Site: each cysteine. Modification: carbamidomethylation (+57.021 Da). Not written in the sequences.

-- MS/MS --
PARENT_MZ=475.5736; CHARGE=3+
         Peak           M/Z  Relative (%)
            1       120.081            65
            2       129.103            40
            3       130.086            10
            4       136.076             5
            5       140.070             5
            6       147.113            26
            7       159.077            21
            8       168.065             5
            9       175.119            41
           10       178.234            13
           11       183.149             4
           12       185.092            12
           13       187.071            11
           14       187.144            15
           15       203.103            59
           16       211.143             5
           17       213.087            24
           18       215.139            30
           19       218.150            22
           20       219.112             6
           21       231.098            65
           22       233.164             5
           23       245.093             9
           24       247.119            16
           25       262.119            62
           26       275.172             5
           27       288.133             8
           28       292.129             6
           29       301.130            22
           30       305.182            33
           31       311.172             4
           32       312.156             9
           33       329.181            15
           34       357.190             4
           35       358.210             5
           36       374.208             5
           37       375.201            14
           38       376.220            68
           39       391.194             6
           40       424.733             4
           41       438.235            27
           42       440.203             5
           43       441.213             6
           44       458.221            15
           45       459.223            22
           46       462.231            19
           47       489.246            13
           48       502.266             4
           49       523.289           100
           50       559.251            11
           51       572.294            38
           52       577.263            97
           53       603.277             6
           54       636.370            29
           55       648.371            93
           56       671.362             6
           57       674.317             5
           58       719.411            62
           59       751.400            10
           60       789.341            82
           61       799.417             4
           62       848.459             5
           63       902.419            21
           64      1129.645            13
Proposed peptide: DAKFDPDLFASAK 0.99
Calculated monoisotopic mass: 1423.6983 Da; Precursor mass error: +0.4 ppm; Matched intensity: 49%; Backbone bonds with an ion: 10 of 12; Protein: Uncharacterized protein C05D11.1-like (LOC113501061, A0A7E5WAX2); Protein positions: 888-900; Protein's organism: Trichoplusia ni; Neutral mass: 1423.699 Da; Residues whose order the peaks leave open: D1-A2, K3-F4
Peak labels: 120.081 = F immonium, 129.103 = y1-H2O, 130.086 = y1-NH3, 147.113 = y1, 159.077 = a2, 185.092 = internal-DP-CO, 187.071 = b2, 213.087 = internal-DP, 218.150 = y2, 219.112 = internal-FA, 305.182 = y3, 358.210 = y4-H2O, 376.220 = y4, 424.733 = y8++, 462.231 = b4, 523.289 = y5, 559.251 = b5-H2O, 577.263 = b5, 636.370 = y6, 674.317 = b6, 751.400 = y7, 789.341 = b7, 848.459 = y8, 902.419 = b8

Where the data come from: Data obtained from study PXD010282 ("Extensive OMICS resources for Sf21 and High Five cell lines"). Organisms in this study: Spodoptera frugiperda and Trichoplusia ni. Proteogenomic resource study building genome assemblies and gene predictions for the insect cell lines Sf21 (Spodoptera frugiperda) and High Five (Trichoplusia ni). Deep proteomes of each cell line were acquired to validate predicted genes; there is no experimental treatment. Recorded for this sample: strain: High Five; material: cells; extract: tryptic peptides, high pH reversed-phase prefractionated; method: MaxQuant Andromeda peak list, HCD FTMS. Enzyme: trypsin. The software merged each recognised isotope cluster into one peak at charge 1.